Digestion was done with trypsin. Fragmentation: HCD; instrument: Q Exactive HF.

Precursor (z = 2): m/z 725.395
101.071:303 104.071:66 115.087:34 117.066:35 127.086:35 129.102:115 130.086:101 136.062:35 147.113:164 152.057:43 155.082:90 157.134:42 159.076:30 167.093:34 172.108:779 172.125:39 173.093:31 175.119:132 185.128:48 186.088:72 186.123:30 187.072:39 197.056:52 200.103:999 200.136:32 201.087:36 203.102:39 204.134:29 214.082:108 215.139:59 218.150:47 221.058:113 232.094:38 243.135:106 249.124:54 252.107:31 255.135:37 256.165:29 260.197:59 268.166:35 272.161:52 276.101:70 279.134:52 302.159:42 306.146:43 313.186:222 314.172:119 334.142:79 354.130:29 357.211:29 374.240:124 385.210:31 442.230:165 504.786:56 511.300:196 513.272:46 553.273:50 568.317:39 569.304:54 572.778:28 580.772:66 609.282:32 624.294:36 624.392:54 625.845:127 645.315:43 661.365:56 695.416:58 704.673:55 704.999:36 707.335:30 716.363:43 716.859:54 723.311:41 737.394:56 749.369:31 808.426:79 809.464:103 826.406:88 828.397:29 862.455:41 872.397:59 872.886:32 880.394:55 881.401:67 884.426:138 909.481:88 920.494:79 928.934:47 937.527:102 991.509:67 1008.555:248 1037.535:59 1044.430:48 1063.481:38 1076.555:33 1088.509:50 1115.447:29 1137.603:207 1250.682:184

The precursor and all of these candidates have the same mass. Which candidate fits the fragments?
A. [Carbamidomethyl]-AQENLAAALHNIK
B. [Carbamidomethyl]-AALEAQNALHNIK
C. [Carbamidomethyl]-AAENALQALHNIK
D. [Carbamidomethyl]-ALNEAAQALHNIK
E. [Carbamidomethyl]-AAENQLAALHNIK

Candidate B: [Carbamidomethyl]-AALEAQNALHNIK. For the b and y ions, the match counts are 9 for A, 20 for B, 12 for C, 9 for D and 12 for E.

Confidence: good, 85%
Fragment annotation: a1+ 101.071, y1-H2O+ 129.102, y1-NH3+ 130.086, y1+ 147.113, internal AL-CO 157.134, a2+ 172.108, internal EA-CO 173.093, internal AL 185.128, internal NA 186.088, b2+ 200.103, internal EA 201.087, internal LE-CO 215.139, internal LE 243.135, internal HN 252.107, y2+ 260.197, b3+ 313.186, internal ALE 314.172, y3-NH3+ 357.211, y3+ 374.240, internal ALEA 385.210, b4+ 442.230, y9++ 504.786, y4+ 511.300, b5+ 513.272, y10++ 569.304, b6-NH3+ 624.294, y11++ 625.845, y12++ 661.365, y6+ 695.416, y7+ 809.464, b8+ 826.406, y8-NH3+ 920.494, y8+ 937.527, y9+ 1008.555, b10+ 1076.555, y10+ 1137.603, y11+ 1250.682